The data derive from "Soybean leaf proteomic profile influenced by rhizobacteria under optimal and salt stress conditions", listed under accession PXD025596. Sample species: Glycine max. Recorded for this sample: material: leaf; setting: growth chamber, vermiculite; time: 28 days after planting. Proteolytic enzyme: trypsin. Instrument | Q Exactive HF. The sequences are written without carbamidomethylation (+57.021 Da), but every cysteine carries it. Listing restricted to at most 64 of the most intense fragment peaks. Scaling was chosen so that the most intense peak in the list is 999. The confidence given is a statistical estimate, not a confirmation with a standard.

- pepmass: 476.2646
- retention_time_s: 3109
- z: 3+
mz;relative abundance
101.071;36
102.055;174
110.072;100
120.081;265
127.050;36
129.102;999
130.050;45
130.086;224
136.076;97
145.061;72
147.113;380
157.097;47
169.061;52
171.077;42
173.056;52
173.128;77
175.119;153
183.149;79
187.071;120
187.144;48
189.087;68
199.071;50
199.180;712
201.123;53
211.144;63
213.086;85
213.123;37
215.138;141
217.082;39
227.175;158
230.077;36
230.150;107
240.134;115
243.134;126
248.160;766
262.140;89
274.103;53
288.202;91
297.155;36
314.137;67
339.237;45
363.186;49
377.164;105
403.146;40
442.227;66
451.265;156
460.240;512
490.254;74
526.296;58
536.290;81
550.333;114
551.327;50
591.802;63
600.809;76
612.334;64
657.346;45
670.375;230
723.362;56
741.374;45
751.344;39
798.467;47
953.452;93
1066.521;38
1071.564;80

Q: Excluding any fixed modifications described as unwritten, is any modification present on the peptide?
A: No reportable modification.

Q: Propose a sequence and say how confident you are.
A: IIESGEKPIPDTK - 99%

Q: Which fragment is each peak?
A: y1-H2O 129.102, y2 248.160, a2 199.180, y4 460.240, y1 147.113, y6 670.375, y1-NH3 130.086, Imm-E 102.055, b2 227.175, int. IE-CO 215.138, int. IE 243.134, int. GE 187.071, y2-H2O 230.150, int. PD 213.086, y10++ 536.290, y10 1071.564, int. PI-CO 183.149, y11++ 600.809, int. SG 145.061, int. ES-CO 189.087, y4-H2O 442.227, y11-H2O++ 591.802, int. PI 211.144, int. ESG 274.103, int. GE-H2O 169.061, int. ES-H2O 199.071, y3 363.186, y7 798.467, int. KPI 339.237, y12++ 657.346, int. ESGE 403.146, int. ES 217.082, int. SG-H2O 127.050

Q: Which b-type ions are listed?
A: b2.

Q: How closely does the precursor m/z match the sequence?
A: The deviation from the calculated m/z of 476.2644 is +0.3 ppm.

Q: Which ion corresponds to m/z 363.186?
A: The ion at m/z 363.186 is y3, corresponding to the last 3 residues (DTK), charge 1+.